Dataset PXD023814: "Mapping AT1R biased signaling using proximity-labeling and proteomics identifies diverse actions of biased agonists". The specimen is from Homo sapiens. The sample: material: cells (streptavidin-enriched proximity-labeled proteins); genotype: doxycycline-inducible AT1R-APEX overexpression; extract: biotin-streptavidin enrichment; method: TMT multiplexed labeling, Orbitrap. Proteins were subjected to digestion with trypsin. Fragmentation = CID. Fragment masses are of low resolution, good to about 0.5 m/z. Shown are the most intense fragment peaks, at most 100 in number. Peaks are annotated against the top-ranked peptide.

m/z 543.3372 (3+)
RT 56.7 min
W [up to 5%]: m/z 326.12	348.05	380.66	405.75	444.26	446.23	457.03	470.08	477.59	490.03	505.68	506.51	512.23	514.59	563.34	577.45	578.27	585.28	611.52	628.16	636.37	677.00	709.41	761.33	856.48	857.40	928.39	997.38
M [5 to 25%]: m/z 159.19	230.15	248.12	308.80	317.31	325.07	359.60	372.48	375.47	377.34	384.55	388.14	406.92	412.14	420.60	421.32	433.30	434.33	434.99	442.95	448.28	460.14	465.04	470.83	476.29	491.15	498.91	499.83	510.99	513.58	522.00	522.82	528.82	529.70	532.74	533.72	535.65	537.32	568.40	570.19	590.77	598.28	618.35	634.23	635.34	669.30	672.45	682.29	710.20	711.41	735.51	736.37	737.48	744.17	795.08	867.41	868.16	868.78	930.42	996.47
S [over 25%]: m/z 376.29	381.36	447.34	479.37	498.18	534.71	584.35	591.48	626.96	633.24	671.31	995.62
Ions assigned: 626.96 = b9^2 | 376.29 = y1 | 591.48 = b8^2 | 447.34 = y2 | 633.24 = y3 | 671.31 = b4 | 381.36 = y4^2 | 479.37 = y6^2 | 498.18 = b7^2 | 584.35 = b3 | 995.62 = b7 | 867.41 = b6 | 448.28 = y2 isotope | 634.23 = y3 isotope | 434.33 = b6^2 | 537.32 = p-H2O^3 | 317.31 = y3^2 | 672.45 = b4 isotope | 377.34 = y1 isotope | 384.55 = b5^2 | 996.47 = b7 isotope | 159.19 = Imm-W | 585.28 = b3 isotope | 761.33 = y4
Best match: (tmt)-QILSPVQWAK(tmt)
Reliability: confident
Modified residues: a TMT 6/10/11-plex tag on the N-terminus and a TMT 6/10/11-plex tag on K10
Formula: C71[13C]8H128N16[15N]2O18
Theoretical neutral mass: 1626.9863 Da
Error: +2.1 ppm
Explained intensity: 56%
Backbone bonds with an ion: 7 of 9
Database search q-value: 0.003
Precursor neutral mass: 1626.990 Da
Cleavage: one end was not made by the enzyme
Order taken from the database: Q1-L3